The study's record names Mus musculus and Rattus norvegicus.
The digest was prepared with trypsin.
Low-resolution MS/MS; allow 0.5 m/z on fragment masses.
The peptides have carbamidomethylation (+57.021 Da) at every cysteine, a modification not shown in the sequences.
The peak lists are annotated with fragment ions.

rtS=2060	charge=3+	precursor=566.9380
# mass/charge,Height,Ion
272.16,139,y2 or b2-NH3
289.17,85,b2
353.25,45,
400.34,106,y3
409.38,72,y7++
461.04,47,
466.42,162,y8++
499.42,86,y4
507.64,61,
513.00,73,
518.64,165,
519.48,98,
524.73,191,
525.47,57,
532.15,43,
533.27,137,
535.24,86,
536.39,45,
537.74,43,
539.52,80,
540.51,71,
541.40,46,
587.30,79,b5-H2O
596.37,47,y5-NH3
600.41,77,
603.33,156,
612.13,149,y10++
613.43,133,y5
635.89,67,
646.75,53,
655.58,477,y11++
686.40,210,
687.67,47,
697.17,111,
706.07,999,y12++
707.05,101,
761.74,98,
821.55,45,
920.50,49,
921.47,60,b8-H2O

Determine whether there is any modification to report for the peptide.
Negative.

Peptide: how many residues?
A total of 14 residues.

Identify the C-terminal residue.
Arginine (R).

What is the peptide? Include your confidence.
- CQTSQYNGFNVKPR | 0.99

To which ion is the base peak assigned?
m/z 706.07 = y12++; the last 12 residues (TSQYNGFNVKPR), charge 2+.

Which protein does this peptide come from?
MAM domain-containing glycosylphosphatidylinositol anchor protein 2 (Mdga2, P60755, Mus musculus), residues 515 to 528; the same sequence is also encoded elsewhere (other genes: 2).

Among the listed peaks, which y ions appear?
y3, y4, y5, y7, y8, y10, y11 and y12.

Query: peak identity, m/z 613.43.
m/z: 613.43 | Ion: y5 | Description: the last 5 residues (NVKPR), charge 1+